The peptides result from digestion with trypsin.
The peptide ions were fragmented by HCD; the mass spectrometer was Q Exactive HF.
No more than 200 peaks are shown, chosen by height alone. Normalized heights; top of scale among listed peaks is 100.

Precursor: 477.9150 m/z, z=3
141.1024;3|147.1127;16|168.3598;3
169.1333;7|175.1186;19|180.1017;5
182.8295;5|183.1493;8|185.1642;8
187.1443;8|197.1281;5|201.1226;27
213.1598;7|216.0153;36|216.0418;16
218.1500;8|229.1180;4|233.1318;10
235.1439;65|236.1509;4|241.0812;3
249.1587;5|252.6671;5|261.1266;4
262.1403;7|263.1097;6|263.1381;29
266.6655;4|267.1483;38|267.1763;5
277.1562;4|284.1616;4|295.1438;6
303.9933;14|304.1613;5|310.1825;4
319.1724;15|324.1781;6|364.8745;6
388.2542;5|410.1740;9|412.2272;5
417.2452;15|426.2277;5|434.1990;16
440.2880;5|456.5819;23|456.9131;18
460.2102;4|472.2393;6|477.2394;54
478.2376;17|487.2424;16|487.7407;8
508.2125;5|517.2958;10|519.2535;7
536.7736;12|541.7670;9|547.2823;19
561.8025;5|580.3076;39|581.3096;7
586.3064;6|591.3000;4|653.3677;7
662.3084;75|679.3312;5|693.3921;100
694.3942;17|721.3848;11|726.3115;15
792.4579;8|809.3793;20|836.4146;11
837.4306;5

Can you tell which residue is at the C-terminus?
It is lysine (K).

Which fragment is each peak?
| m/z | ion |
|---|---|
| 147.1127 | y1 |
| 218.1500 | y2 |
| 388.2542 | y4 |
| 517.2958 | y5 |
| 721.3848 | y7 |
| 836.4146 | y8 |
| 487.2424 | y9 2+ |
| 536.7736 | y10 2+ |
| 586.3064 | y11 2+ |
| 261.1266 | b2 |
| 201.1226 | y2-NH3 |
| 197.1281 | b2-CH4SO |
| 233.1318 | a2 |
| 456.5819 | precursor-CH4SO 3+ |
| 472.2393 | precursor-NH3 3+ |
| 456.9131 | precursor-CH4SO 3+ iso1 |
| 487.7407 | y9 2+ iso1 |

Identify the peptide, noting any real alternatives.
M(ox)LVVHDGFEGLAK
Chance of being right: 99%
Likely interfering peptide: FFDIDSGR/2 at m/z 478.73, with y1 175.1186, b2 295.1438, y3 319.1724, y4 434.1990, y5 547.2823, y6 662.3084, y7 809.3793